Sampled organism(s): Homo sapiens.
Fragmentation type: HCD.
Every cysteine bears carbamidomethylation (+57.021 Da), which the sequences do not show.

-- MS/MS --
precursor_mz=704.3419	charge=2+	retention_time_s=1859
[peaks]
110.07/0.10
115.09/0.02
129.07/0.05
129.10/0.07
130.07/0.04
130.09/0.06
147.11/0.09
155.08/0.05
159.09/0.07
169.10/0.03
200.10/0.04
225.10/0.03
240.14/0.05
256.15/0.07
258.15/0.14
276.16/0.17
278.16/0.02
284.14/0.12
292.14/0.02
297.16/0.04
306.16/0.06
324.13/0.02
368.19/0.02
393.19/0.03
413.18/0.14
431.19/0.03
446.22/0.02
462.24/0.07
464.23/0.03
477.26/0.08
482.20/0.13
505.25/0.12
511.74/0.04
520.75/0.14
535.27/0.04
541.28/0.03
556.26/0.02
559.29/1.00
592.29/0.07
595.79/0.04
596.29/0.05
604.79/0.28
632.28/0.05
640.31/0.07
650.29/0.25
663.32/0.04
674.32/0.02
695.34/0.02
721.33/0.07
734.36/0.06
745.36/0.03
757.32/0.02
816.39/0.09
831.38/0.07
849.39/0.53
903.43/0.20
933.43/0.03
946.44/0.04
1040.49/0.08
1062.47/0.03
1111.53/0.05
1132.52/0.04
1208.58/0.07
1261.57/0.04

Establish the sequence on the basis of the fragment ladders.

Charge 2+ and m/z 704.3419 put the neutral mass of the precursor at 1406.669 Da.

Starting from water plus a proton (19.018), the y series reads from the C-terminus:
y1 147.11: +128.09 = K
y2 276.16: +129.05 = E
y3 462.24: +186.08 = W
y4 559.29: +97.05 = P
y5 674.32: +115.03 = D
y6 745.36: +71.04 = A
y7 816.39: +71.03 = A
y8 903.43: +87.04 = S
y9 1040.49: +137.06 = H
y10 1111.53: +71.04 = A
y11 1208.58: +97.05 = P
From the end of the y ladder to the whole peptide (MH+): 199.10 = maybe A + Q; order not shown

In the b series, reading runs from the N-terminus and begins at a proton (1.007):
b ion 129.07: +128.06 = maybe Q, or A + G; order not shown
b ion 200.10: +71.03 = A
b ion 297.16: +97.06 = P
b ion 368.19: +71.03 = A
b ion 505.25: +137.06 = H
b ion 592.29: +87.04 = S
b ion 663.32: +71.03 = A
b ion 734.36: +71.04 = A
b ion 849.39: +115.03 = D
b ion 946.44: +97.05 = P
b ion 1132.52: +186.08 = W
b ion 1261.57: +129.05 = E
Last b ion to whole peptide (MH+, less water): 128.10 = K

That gives [gap 128.06]APAHSAADPWEK; these steps do not settle the rest.

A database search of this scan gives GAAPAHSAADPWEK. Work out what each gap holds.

128.06 Da is GA, whose residues add up to 128.059.
The whole peptide comes to 1406.658 Da, against 1406.669 measured.

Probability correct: 0.99
Annotated peaks: 559.29 (y4); 849.39 (b10); 604.79 (y11^2+); 903.43 (y8); 276.16 (y2); 258.15 (y2-H2O); 413.18 (int. PWE); 520.75 (y9^2+); 284.14 (int. PW); 505.25 (b6); 110.07 (imm(H)); 147.11 (y1); 816.39 (y7); 477.26 (a6); 1040.49 (y9); 256.15 (int. PW-CO); 462.24 (y3); 640.31 (y12^2+); 159.09 (imm(W)); 831.38 (b10-H2O); 1208.58 (y11); 129.10 (y1-H2O); 592.29 (b7); 306.16 (int. PAH); 734.36 (b9); 130.09 (y1-NH3); 129.07 (b2); 1111.53 (y10); 596.29 (y11-H2O^2+ isotope); 240.14 (int. AAP); 946.44 (b11); 200.10 (b3); 595.79 (y11-H2O^2+); 1261.57 (b13); 511.74 (y9-H2O^2+); 297.16 (b4); 1132.52 (b12); 535.27 (int. PAHSAA); 663.32 (b8); 393.19 (int. PAHS); 745.36 (y6); 169.10 (int. AP); 541.28 (y4-H2O); 225.10 (int. HS); 368.19 (b5); 556.26 (y10^2+); 674.32 (y5); 695.34 (parent-H2O^2+)